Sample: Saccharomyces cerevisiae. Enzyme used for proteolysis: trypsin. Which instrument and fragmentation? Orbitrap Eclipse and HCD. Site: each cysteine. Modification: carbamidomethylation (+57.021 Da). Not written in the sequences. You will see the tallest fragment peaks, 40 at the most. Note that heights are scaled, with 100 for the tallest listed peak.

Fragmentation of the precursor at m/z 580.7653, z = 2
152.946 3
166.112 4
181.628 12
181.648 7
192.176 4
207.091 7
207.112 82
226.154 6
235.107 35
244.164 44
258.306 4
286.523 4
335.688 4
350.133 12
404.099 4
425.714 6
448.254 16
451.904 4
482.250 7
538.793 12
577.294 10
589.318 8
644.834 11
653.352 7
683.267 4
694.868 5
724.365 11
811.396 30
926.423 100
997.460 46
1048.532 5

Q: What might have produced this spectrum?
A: YADSFEGFPK
How sure: 0.99

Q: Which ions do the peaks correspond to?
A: 244.164 = y2, 448.254 = y4, 577.294 = y5, 724.365 = y6, 811.396 = y7, 926.423 = y8, 997.460 = y9, 235.107 = b2, 350.133 = b3, 226.154 = y2-18, 207.112 = a2

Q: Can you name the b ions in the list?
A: b2 and b3.

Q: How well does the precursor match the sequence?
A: That is an error of -2.2 ppm, since the calculated m/z is 580.7666.

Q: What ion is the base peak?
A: Peak at m/z 926.423, assigned y8: the last 8 residues (DSFEGFPK), charge 1+.